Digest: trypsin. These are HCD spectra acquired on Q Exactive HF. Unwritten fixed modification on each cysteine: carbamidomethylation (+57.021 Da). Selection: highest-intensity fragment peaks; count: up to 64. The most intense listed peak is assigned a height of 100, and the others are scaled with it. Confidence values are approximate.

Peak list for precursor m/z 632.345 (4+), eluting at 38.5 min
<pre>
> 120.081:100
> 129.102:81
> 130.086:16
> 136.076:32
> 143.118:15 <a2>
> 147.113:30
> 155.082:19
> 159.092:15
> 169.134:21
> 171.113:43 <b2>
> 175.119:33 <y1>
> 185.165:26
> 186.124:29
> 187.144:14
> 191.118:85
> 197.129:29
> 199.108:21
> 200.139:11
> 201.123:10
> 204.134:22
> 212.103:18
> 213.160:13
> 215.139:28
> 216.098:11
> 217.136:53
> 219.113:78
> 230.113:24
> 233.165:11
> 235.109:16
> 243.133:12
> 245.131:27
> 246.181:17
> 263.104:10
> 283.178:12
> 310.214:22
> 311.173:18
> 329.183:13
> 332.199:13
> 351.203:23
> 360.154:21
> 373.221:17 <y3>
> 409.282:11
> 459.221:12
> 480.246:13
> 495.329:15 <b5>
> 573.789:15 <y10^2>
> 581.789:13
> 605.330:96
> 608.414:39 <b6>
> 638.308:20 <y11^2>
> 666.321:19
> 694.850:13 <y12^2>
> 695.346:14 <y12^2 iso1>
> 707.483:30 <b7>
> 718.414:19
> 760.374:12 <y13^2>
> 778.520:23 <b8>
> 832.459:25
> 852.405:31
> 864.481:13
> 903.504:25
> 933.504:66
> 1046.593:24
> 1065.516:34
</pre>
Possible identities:
1. LGKPVIVATQMLESMTSNPRPTR - 75%
2. LGKPVIVATQMLESM[Oxidation]TANPRPTR - 10%
Neutral mass: 2525.351 Da